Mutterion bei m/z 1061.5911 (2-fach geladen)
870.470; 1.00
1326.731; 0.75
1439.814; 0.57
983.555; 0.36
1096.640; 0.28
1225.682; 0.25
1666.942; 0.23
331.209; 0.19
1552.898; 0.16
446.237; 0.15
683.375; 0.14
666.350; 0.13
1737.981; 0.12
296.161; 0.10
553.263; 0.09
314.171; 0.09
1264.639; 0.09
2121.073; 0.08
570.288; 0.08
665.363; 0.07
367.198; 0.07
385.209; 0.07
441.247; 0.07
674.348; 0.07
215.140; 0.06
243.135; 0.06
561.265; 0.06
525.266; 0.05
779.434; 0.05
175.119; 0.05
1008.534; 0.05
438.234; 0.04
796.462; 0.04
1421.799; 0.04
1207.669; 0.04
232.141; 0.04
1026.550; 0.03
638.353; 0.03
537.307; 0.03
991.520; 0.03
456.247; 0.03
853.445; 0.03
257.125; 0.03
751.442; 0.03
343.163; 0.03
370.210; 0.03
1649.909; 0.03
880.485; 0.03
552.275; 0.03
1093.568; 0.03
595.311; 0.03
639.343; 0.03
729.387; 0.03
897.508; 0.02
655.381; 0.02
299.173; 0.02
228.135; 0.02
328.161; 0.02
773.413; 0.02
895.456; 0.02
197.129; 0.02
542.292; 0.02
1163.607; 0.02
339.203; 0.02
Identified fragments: 175.119 = y1 +R; 232.141 = y2 +G; 331.209 = y3 +V; 446.237 = y4 +D; 561.265 = y5 +D; 674.348 = y6 +L; 773.413 = y7 +V; 870.470 = y8 +P; 983.555 = y9 +L; 1096.640 = y10 +L; 1225.682 = y11 +E; 1326.731 = y12 +T; 1439.814 = y13 +L; 1552.898 = y14 +L; 1666.942 = y15 +N; 1737.981 = y16 +A; 243.135 = b2 +EI; 314.171 = b3 +A; 385.209 = b4 +A; 456.247 = b5 +A; 570.288 = b6 +N; 683.375 = b7 +L; 796.462 = b8 +L; 897.508 = b9 +T; 1026.550 = b10 +E; 853.445 = y8-NH3; 1207.669 = y11-H2O; 1421.799 = y13-H2O; 1649.909 = y15-NH3; 296.161 = b3-H2O; 367.198 = b4-H2O; 438.234 = b5-H2O; 552.275 = b6-H2O; 553.263 = b6-NH3; 665.363 = b7-H2O; 666.350 = b7-NH3; 779.434 = b8-NH3; 880.485 = b9-NH3; 1008.534 = b10-H2O; 215.140 = a2; 542.292 = a6; 655.381 = a7; 197.129 = int(PV); 228.135 = int(NL); 257.125 = int(AAN); 299.173 = int(ANL); 328.161 = int(AAAN); 370.210 = int(AANL)
Peptide call: EIAAANLLTELLPVLDDVGR
Probability: 0.99
Calculated mass: 2121.1681 Da
Mass error: -0.2 ppm
Bond coverage: 18 of 19
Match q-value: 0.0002
Protein: Protein GrpE (grpE, A0ABY3Z3N7)
Protein's organism: Streptomyces rimosus
Neutral mass: 2121.168 Da
Residues the ladder does not order: E1-I2

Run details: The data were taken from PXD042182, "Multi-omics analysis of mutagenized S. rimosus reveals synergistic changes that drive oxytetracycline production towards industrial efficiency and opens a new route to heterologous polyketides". Organism: Streptomyces rimosus subsp. rimosus. Recorded for this sample: material: cells. Protease used: trypsin. For these measurements the instrument was Q Exactive HF. Note that fragments of known charge are reported as if singly charged.